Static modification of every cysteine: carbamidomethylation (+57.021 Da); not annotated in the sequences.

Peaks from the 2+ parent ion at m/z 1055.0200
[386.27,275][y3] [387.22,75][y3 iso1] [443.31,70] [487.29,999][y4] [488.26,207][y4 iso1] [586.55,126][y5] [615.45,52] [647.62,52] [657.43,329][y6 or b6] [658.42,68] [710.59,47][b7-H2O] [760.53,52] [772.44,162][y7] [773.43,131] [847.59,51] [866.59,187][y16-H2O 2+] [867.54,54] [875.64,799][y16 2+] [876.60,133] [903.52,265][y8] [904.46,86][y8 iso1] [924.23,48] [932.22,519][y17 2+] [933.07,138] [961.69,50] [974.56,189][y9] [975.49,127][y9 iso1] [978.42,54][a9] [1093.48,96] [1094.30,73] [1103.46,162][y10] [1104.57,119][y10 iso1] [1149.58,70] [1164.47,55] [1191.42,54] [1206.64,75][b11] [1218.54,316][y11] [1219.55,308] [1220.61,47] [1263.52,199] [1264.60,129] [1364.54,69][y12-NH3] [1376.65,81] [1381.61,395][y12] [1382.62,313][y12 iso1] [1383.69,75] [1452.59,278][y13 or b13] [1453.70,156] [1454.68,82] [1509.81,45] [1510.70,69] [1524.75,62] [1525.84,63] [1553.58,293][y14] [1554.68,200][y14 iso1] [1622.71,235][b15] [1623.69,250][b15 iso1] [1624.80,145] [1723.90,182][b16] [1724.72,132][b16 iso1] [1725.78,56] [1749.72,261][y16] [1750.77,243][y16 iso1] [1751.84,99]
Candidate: FVLPVTAYDEAMDAVTPNR
ID confidence: 99%
Molecular formula: C94H145N23O30S; Calculated monoisotopic mass: 2108.0248 Da; Explained intensity: 74%; Backbone bonds with an ion: 12 of 18; Protein: Phosphotransferase (TCDM_04644, V5BQ43); Location: 279-297; Order not shown by the fragments: F1-V2, P4-V5, T6-A7, D13-A14, P17-R19

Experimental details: Sample from Trypanosoma cruzi Dm28c. Sample conditions: strain: Dm28c; genotype: wild type. The enzyme used for digestion was trypsin. Data were collected on LTQ Orbitrap XL ETD. Fragments were measured at unit resolution, so match them within 0.5 m/z.